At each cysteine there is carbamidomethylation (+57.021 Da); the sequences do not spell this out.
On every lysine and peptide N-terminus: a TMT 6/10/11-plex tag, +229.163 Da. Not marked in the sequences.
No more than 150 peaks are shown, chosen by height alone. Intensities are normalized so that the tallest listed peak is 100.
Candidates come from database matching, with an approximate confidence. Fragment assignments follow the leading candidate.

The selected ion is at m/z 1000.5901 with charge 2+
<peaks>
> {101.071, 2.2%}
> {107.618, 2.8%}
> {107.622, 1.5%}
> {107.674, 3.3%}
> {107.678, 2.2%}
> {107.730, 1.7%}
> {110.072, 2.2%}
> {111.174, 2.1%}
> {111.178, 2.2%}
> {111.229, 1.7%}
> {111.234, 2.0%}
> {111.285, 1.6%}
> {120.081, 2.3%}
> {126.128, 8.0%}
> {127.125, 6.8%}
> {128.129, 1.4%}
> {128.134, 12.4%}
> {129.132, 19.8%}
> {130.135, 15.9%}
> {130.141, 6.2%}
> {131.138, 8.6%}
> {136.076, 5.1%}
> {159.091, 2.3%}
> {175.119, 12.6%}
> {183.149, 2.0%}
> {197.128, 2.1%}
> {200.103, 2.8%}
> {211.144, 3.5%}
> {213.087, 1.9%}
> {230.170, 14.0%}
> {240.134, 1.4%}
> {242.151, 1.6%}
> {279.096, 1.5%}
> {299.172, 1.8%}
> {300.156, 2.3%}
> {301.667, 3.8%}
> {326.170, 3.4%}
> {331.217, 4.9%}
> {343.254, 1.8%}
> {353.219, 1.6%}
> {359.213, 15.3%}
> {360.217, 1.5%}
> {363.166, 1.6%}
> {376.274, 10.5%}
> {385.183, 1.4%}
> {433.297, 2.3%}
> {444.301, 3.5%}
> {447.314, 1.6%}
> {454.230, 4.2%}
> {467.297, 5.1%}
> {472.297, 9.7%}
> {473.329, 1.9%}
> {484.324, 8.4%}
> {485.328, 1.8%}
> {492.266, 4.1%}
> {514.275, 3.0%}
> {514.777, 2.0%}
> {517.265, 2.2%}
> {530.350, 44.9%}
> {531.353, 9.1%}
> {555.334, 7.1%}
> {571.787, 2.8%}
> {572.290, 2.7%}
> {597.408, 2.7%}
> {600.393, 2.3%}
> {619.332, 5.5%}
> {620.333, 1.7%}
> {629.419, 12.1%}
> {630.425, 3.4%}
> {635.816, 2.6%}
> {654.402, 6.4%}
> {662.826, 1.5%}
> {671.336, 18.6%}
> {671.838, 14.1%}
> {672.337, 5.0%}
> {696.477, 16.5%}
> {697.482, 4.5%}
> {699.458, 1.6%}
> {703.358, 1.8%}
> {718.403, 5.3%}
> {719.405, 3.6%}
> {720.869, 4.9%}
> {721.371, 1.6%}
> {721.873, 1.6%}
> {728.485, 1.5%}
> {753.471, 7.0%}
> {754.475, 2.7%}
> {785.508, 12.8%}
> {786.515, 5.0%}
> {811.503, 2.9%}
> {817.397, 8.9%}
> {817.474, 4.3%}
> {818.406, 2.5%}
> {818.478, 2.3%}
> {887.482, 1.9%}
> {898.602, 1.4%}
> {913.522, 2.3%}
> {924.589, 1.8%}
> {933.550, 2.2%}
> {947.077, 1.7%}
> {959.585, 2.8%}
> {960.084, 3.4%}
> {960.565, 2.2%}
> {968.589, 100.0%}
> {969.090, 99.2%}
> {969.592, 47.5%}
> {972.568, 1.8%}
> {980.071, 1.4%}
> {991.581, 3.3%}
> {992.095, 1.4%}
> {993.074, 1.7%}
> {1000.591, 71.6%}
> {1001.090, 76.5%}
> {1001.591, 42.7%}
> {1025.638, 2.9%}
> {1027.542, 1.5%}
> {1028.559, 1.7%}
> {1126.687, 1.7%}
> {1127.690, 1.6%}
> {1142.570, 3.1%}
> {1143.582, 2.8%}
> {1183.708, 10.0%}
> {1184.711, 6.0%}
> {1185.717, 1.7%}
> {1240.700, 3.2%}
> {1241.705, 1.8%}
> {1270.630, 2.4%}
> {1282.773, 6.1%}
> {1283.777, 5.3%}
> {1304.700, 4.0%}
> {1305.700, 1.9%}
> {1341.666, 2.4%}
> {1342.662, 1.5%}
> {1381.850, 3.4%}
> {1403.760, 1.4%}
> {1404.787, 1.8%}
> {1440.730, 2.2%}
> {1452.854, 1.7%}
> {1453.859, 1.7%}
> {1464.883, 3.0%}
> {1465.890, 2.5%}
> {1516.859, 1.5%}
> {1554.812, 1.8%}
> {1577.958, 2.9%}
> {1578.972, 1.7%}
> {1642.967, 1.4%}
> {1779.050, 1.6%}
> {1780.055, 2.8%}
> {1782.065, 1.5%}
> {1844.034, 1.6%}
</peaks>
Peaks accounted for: 126.128 is reporter | 127.125 is reporter | 128.129 is reporter | 128.134 is reporter | 129.132 is reporter | 130.135 is reporter | 130.141 is reporter | 131.138 is reporter | 175.119 is y_1 | 230.170 is tag ion | 331.217 is a_1 | 359.213 is b_1 | 360.217 is b_1 isotope | 444.301 is a_2 | 467.297 is y_4-NH3 | 472.297 is b_2 | 484.324 is y_4 | 485.328 is y_4 isotope | 555.334 is y_10-NH3++ | 597.408 is y_5 | 619.332 is b_3 | 620.333 is b_3 isotope | 654.402 is b_4-CH4SO | 696.477 is y_6 | 697.482 is y_6 isotope | 718.403 is b_4 | 719.405 is b_4 isotope | 753.471 is b_5-CH4SO | 754.475 is b_5-CH4SO isotope | 811.503 is y_7 | 817.474 is b_5 | 818.478 is b_5 isotope | 924.589 is y_8 | 968.589 is precursor-CH4SO++ | 969.090 is precursor-CH4SO++ isotope | 969.592 is precursor-CH4SO++ 2nd isotope | 991.581 is precursor-H2O++ | 1000.591 is precursor++ | 1001.090 is precursor++ isotope | 1001.591 is precursor++ 2nd isotope | 1025.638 is y_9 | 1126.687 is y_10 | 1127.690 is y_10 isotope | 1183.708 is y_11 | 1184.711 is y_11 isotope | 1185.717 is y_11 2nd isotope | 1240.700 is b_10-CH4SO | 1241.705 is b_10-CH4SO isotope | 1282.773 is y_12 | 1283.777 is y_12 isotope | 1304.700 is b_10 | 1305.700 is b_10 isotope | 1381.850 is y_13 | 1403.760 is b_11 | 1452.854 is b_12-CH4SO | 1453.859 is b_12-CH4SO isotope | 1464.883 is y_14-CH4SO | 1465.890 is y_14-CH4SO isotope | 1516.859 is b_12 | 1577.958 is y_15-CH4SO | 1578.972 is y_15-CH4SO isotope
Top candidate: ELM[Oxidation]VVGTTLDVLPLVR
Confidence in the match: 0.99
Mods: oxidation on M3; Chemical formula: C87[13C]4H159N20[15N]O26S; Monoisotopic mass: 1999.1590 Da; Mass error: +3.3 ppm; Backbone bonds with an ion: 13 of 15; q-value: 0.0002; Measured neutral mass: 1999.166 Da

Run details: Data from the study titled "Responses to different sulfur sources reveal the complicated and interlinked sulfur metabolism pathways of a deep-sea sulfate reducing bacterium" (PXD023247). The sample was taken from Oceanidesulfovibrio marinus. Sample details: run type: fraction series; strain: CS1; material: cells. Proteins were subjected to digestion with trypsin. Spectra were recorded on Q Exactive Plus using HCD fragmentation.